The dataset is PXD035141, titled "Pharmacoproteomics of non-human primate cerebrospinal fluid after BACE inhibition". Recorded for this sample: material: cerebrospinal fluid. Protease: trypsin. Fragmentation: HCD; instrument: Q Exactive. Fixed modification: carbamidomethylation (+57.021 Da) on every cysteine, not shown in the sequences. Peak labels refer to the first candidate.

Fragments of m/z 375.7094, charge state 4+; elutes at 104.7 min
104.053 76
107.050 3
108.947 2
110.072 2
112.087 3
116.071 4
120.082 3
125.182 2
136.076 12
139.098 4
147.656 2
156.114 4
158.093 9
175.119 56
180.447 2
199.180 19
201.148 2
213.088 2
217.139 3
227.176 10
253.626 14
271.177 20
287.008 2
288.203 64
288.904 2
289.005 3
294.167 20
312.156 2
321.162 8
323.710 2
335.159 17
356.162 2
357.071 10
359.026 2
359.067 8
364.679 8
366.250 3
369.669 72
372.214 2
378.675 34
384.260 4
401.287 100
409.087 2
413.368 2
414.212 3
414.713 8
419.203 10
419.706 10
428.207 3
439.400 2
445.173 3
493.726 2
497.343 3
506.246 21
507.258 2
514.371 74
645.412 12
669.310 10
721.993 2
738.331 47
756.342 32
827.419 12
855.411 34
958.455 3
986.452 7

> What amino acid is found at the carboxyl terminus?
Arginine, written R.

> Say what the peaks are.
175.12 -> y1 +R, 288.20 -> y2 +L, 401.29 -> y3 +L, 201.15 -> y3 2+, 514.37 -> y4 +L, 645.41 -> y5 +M, 294.17 -> b2 +RH, 506.25 -> b4 +PD, 253.63 -> b4 2+, 669.31 -> b5 +Y, 335.16 -> b5 2+, 756.34 -> b6 +S, 378.68 -> b6 2+, 855.41 -> b7 +V, 428.21 -> b7 2+, 986.45 -> b8 +M, 493.73 -> b8 2+, 158.09 -> y1-NH3, 271.18 -> y2-NH3, 384.26 -> y3-NH3, 497.34 -> y4-NH3, 738.33 -> b6-H2O, 369.67 -> b6-H2O 2+, 419.20 -> b7-H2O 2+, 827.42 -> a7, 958.46 -> a8, 199.18 -> int LL-CO, 213.09 -> int PD, 227.18 -> int LL, 104.05 -> imm(M), 110.07 -> imm(H), 112.09 -> imm(R-NH3), 136.08 -> imm(Y), 419.71 -> b7-H2O 2+ iso1

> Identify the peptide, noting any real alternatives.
{"RHPDYSVMLLLR": 0.99}